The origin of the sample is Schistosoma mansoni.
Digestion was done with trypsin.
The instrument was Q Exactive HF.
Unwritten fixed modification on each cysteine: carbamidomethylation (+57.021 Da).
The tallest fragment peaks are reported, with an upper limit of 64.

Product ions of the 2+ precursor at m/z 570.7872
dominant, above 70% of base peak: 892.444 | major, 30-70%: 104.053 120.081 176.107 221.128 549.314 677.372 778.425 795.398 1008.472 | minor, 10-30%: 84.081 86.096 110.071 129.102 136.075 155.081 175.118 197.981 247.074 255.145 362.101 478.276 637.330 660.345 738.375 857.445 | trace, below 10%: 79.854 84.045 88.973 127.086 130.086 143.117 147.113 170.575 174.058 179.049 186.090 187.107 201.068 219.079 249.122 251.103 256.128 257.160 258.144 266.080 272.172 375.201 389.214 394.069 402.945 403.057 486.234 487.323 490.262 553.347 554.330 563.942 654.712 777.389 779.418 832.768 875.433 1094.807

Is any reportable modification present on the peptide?
No modification to report.

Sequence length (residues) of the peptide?
Residues: 10.

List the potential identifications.
FTPGTFTNQK
Confidence: 0.99
Other possibilities: none found

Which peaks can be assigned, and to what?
{"892.44": "y8", "795.40": "y7", "120.08": "F immonium", "221.13": "a2", "738.38": "y6", "129.10": "y1-H2O", "637.33": "y5", "84.08": "K-NH3 immonium", "777.39": "y7-H2O", "147.11": "y1", "389.21": "y3", "249.12": "b2", "84.05": "Q-NH3 immonium", "130.09": "y1-NH3", "490.26": "y4", "256.13": "TPG internal", "258.14": "y2-NH3", "257.16": "y2-H2O", "486.23": "b5-H2O"}
Probable second peptide in the scan: MDDTQAGFVR [z=2] - y1 175.12, b2 247.07, b3 362.10, y4 478.28, y5 549.31, y6 677.37, y9 1008.47